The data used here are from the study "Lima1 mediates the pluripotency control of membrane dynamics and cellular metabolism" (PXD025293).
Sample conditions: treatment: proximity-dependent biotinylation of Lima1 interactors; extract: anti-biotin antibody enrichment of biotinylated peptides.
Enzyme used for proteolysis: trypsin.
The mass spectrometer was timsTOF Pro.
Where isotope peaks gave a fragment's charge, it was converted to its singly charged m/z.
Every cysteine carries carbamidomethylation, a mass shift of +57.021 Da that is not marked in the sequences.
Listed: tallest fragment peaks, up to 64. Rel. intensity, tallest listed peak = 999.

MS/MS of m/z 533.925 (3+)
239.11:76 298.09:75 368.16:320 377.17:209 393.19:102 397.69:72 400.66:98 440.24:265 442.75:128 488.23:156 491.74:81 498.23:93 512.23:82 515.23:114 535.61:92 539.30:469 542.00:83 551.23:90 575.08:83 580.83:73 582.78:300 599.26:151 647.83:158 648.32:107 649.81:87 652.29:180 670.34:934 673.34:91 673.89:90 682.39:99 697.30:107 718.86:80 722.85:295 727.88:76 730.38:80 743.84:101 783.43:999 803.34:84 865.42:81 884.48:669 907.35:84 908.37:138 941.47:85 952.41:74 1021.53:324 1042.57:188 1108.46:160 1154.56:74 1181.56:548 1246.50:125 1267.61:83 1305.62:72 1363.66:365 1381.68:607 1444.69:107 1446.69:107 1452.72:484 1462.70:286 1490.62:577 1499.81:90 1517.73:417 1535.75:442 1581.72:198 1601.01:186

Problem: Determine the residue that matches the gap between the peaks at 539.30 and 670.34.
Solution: The gap is 131.04, which matches methionine (M), residue mass 131.04.

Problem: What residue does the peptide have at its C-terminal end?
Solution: The residue is arginine (R).

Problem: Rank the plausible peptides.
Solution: M(ox)ASICHTLMVQHR
Confidence: high

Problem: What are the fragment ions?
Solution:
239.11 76 HT internal
298.09 75 unknown
368.16 320 unknown
377.17 209 unknown
393.19 102 unknown
397.69 72 unknown
400.66 98 unknown
440.24 265 y3
442.75 128 y7(2+)
488.23 156 unknown
491.74 81 unknown
498.23 93 unknown
512.23 82 ICHT internal
515.23 114 b5-CH4SO
535.61 92 unknown
539.30 469 y4
542.00 83 unknown
551.23 90 unknown
575.08 83 unknown
580.83 73 unknown
582.78 300 unknown
599.26 151 unknown
647.83 158 y10(2+)
648.32 107 unknown
649.81 87 unknown
652.29 180 b6-CH4SO
670.34 934 y5
673.34 91 unknown
673.89 90 unknown
682.39 99 unknown
697.30 107 unknown
718.86 80 unknown
722.85 295 unknown
727.88 76 unknown
730.38 80 unknown
743.84 101 unknown
783.43 999 y6
803.34 84 unknown
865.42 81 unknown
884.48 669 y7
907.35 84 unknown
908.37 138 unknown
941.47 85 unknown
952.41 74 unknown
1021.53 324 y8
1042.57 188 unknown
1108.46 160 unknown
1154.56 74 unknown
1181.56 548 y9
1246.50 125 unknown
1267.61 83 unknown
1305.62 72 unknown
1363.66 365 y11-H2O
1381.68 607 y11
1444.69 107 unknown
1446.69 107 unknown
1452.72 484 y12
1462.70 286 unknown
1490.62 577 unknown
1499.81 90 unknown
1517.73 417 unknown
1535.75 442 unknown
1581.72 198 unknown
1601.01 186 unknown

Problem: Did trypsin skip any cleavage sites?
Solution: There are none.

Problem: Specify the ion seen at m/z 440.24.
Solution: The annotation at m/z 440.24 is y3, which stands for the last 3 residues (QHR), charge 1+.

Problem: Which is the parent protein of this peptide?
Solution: Ubiquitin-protein ligase E3C (Ube3c, Q80U95), residues 425 to 437.

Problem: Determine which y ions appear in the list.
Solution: y3, y4, y5, y6, y7, y8, y9, y10, y11 and y12.